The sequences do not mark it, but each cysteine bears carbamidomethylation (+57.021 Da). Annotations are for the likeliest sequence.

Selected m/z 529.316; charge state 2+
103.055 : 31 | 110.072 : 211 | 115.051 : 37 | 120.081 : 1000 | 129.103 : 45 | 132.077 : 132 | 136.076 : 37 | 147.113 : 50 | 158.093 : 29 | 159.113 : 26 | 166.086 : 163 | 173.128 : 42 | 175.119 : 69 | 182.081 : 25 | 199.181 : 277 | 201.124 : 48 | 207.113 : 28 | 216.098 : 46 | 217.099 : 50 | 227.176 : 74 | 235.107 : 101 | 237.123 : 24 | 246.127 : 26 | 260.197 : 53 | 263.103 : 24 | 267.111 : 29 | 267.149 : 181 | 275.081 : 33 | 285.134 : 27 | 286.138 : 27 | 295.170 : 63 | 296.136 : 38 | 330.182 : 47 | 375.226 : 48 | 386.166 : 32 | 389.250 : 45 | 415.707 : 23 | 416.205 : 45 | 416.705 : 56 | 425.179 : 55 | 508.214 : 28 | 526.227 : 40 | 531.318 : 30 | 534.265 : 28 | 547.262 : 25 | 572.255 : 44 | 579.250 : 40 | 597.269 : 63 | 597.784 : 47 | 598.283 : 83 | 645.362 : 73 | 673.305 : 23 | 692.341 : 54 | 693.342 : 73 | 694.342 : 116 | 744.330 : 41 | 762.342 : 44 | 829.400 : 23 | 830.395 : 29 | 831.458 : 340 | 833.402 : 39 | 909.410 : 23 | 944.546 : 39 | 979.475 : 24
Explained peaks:
147.113	y1 +K
260.197	y2 +L
375.226	y3 +D
531.318	y5 +GV
645.362	y6 +N
831.458	y8 +SV
944.546	y9 +I
227.176	b2 +II
129.103	y1-18
199.181	a2
386.166	internal NGVD
Candidate sequences:
#1 IISVNGVDLK (0.99)
PTMs: none | Elemental formula: C47H84N12O15 | Intensity explained: 22% | Bonds covered: 7 of 9 | From protein: Disks large homolog 1 (DLG1, A0A3Q2U359) | Location: 514-523 | Taxon: Gallus gallus | Measured neutral mass: 1056.617 Da | Order not shown by the fragments: S3-V4, G6-V7

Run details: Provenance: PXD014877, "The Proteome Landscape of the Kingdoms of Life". Sample details: organism: Gallus gallus; fraction: high-pH fraction 7. Enzyme used for proteolysis: trypsin. Instrument = Q Exactive; fragmentation = HCD.